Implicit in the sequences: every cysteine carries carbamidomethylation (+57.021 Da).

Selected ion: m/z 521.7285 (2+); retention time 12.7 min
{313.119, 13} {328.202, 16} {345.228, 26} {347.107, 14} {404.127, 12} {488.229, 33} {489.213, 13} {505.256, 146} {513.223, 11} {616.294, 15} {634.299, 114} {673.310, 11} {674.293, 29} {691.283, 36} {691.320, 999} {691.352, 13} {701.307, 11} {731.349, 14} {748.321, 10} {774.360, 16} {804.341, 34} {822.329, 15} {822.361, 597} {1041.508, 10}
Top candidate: GYMGECGIR
Conf.: very high, 99%
Modified residues: only the fixed ones
Chemical formula: C42H67N13O14S2
Calculated mass: 1041.4372 Da
Error: +5.0 ppm
Matched intensity: 90%
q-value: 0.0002
Neutral mass: 1041.442 Da
Labelled peaks:
mz,ion
345.228,y3
505.256,y4
634.299,y5
691.320,y6
822.361,y7
328.202,y3-NH3
488.229,y4-NH3
616.294,y5-H2O
673.310,y6-H2O
674.293,y6-NH3
404.127,int GECG

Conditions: Proteins were subjected to digestion with trypsin. Note that the instrument was timsTOF Pro.